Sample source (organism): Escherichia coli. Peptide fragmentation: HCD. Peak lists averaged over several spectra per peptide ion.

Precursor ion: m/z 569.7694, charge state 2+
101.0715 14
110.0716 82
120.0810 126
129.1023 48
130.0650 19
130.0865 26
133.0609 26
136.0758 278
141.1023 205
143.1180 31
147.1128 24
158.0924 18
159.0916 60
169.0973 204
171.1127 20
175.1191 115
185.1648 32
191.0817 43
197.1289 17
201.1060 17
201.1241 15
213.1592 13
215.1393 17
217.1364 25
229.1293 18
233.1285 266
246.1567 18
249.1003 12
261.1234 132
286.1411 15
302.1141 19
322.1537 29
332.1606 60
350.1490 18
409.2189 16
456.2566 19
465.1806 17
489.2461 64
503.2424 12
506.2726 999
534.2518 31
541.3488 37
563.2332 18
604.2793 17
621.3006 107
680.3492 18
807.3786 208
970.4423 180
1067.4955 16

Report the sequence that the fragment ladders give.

Charge 2+ and m/z 569.7694 put the neutral mass of the precursor at 1137.524 Da.

y series, C-terminal residue first, counted from water plus a proton (19.018):
y1 175.1191: +156.1013 = R
y2 246.1567: +71.0376 = A
y3 409.2189: +163.0622 = Y
y4 506.2726: +97.0537 = P
y5 621.3006: +115.0280 = D
y6 807.3786: +186.0780 = W
y7 970.4423: +163.0637 = Y
y8 1067.4955: +97.0532 = P
Subtracting the last y ion from MH+: 71.04 = A

Reading the b ions from the N-terminus, with a proton (1.007) as the start:
b2 169.0973: +168.0900 = a gap, perhaps A + P
b3 332.1606: +163.0633 = Y

Match = APYWDPYAR, mass (calc.) = 1137.524 Da.

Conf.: firm, 99%
Annotation:
- y(4)+, 506.2726
- Imm-Y, 136.0758
- internal-PY-CO, 233.1285
- y(6)+, 807.3786
- a(2)+, 141.1023
- b(2)+, 169.0973
- y(7)+, 970.4423
- internal-PY, 261.1234
- y(1)+, 175.1191
- y(5)+, 621.3006
- y(4)-NH3+, 489.2461
- Imm-W, 159.0916
- b(3)+, 332.1606
- y(8)++, 534.2518
- internal-YW-CO, 322.1537
- internal-WD, 302.1141
- y(2)+, 246.1567
- y(2)-NH3+, 229.1293
- internal-YW, 350.1490
- y(1)-NH3+, 158.0924
- internal-YWD, 465.1806
- y(5)-NH3+, 604.2793
- y(3)+, 409.2189
- y(8)+, 1067.4955